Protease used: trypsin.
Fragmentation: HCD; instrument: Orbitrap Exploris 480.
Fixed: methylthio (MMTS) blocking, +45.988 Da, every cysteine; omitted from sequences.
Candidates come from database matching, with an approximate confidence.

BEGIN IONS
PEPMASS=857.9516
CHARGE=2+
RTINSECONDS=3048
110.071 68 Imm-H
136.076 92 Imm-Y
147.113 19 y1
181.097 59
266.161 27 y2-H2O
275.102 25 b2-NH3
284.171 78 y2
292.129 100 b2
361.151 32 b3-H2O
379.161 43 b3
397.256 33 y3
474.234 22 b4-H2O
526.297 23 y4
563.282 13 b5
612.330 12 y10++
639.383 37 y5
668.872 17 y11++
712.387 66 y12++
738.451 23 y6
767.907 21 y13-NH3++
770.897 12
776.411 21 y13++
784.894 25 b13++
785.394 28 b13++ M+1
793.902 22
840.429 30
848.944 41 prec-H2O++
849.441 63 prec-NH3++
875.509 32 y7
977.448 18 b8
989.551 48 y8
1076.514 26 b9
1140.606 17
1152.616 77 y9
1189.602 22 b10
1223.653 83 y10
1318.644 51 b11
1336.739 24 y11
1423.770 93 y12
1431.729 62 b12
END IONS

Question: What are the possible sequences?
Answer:
* YQSLAYNHVLEIHK: 0.99

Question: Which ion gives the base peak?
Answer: m/z 292.129 is due to b2, that is, the first 2 residues (YQ), charge 1+.

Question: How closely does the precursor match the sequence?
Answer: The calculated m/z comes out at 857.9492, for an error of +2.8 ppm.